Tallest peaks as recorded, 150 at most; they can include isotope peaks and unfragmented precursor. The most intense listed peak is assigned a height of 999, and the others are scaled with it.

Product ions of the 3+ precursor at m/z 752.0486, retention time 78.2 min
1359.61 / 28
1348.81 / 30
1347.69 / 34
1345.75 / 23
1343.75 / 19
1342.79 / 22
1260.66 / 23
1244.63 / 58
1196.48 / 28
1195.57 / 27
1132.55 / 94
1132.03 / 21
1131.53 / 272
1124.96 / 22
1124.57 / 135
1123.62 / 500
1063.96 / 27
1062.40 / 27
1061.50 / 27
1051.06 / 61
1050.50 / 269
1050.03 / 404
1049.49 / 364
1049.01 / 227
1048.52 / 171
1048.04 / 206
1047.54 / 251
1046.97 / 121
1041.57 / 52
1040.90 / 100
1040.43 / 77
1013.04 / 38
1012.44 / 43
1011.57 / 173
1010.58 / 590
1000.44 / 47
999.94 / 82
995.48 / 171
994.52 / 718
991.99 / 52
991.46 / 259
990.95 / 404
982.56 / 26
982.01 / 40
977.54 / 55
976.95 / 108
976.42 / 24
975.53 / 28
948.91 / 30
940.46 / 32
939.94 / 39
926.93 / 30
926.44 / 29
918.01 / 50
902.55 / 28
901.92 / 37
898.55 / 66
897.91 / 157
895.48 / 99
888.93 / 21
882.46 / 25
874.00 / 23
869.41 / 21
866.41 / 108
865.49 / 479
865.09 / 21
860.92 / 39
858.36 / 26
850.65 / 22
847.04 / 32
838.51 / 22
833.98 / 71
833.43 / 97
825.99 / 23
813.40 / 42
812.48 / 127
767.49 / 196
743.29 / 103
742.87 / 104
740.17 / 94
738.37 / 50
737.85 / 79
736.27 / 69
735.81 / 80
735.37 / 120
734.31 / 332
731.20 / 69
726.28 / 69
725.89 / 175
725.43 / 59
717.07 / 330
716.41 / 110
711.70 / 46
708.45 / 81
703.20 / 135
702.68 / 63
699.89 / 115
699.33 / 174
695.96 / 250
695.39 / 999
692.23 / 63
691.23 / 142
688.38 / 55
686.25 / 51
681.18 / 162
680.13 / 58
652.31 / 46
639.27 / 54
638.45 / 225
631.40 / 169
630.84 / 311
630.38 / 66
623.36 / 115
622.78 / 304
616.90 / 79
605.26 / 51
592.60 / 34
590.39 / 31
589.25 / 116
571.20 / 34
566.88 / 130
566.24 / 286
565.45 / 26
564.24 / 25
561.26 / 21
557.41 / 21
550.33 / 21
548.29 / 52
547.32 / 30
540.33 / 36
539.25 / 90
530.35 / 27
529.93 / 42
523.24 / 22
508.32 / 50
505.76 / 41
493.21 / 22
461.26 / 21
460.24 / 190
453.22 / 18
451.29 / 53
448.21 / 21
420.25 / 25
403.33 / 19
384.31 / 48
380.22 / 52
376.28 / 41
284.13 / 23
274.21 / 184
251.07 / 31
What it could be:
- [TMTpro]-AYVEQDLHEIYEGEVR [confident]
PTMs: a TMTpro tag on the N-terminus
Calculated monoisotopic mass: 2253.1238 Da
Precursor error: +0.1 ppm
Intensity explained: 45%
Cleavages seen: 14 of 15
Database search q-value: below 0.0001
Stretches of unproven order: I10-Y11
Ions assigned: 695.39 is b9++, 994.52 is y8+, 1010.58 is b6+, 1123.62 is b7+, 865.49 is y7+, 990.95 is b14++, 630.84 is b8++, 622.78 is y10++, 566.24 is y9++, 1131.53 is y9+, 638.45 is b3+, 767.49 is b4+, 460.24 is y4+, 274.21 is y2+, 1011.57 is b6+ 13C, 995.48 is y8+ 13C, 897.91 is b12++, 1124.57 is b7+ 13C, 589.25 is y5+, 866.41 is y7+ 13C, 1040.90 is b15++, 895.48 is b5+, 833.43 is b11++, 539.25 is b2+, 1244.63 is y10+, 639.27 is b3+ 13C, 376.28 is b1+, 939.94 is y15++, 540.33 is b2+ 13C, 590.39 is y5+ 13C, 1359.61 is y11+, 1260.66 is b8+, 461.26 is y4+ 13C, 403.33 is y3+

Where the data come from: Biological source: Streptomyces formicae. Conditions of this sample: material: whole-cell biomass; medium: SFM agar; time: 5 days growth. The digesting enzyme was trypsin. The mass spectrometer used was Orbitrap Eclipse, with CID as the fragmentation method. Fragments were measured at unit resolution, so match them within 0.5 m/z.